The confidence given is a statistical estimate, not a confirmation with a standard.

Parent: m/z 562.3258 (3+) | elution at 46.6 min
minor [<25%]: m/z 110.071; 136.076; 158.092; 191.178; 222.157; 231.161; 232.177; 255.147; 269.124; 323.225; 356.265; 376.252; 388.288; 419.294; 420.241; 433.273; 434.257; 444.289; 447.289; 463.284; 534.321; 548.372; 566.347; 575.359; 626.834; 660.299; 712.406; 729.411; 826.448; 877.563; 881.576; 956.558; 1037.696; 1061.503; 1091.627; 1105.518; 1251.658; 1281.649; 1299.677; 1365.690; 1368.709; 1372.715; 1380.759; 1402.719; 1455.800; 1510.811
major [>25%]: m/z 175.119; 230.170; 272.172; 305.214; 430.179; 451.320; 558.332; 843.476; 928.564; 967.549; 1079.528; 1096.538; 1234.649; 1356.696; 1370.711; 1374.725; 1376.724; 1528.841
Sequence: (tmtpro)-RNPGNLYDK(tmtpro)
Chance of being right: 0.99
Molecular formula: C62[13C]14H123N17[15N]4O21 | Theoretical neutral mass: 1683.9553 Da | Mass error: +0.1 ppm | Explained intensity: 28% | Backbone bonds with an ion: 6 of 8 | Protein: Dolichyl-diphosphooligosaccharide--protein glycosyltransferase subunit STT3B (Stt3b, Q3TDQ1) | Location: 502-510 | Taxon: Mus musculus | Residues the ladder does not order: P3-N5
Fragment matches: 136.076 [Imm-Y] | 231.161 [b_1++] | 269.124 [int NPG] | 305.214 [tag ion] | 451.320 [y_1] | 558.332 [b_2-NH3] | 566.347 [y_2] | 575.359 [b_2] | 660.299 [int PGNLYD] | 712.406 [b_4-NH3] | 729.411 [y_3] | 826.448 [b_5-NH3] | 843.476 [b_5] | 928.564 [a_6] | 956.558 [b_6] | 1234.649 [b_8]

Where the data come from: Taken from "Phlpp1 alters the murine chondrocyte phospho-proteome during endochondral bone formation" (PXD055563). The sample was obtained from Mus musculus. Sample conditions: material: chondrocytes; extract: total protein (unenriched); fraction: 08. The peptides come from proteins digested with trypsin. Spectrometer: Orbitrap Fusion Lumos.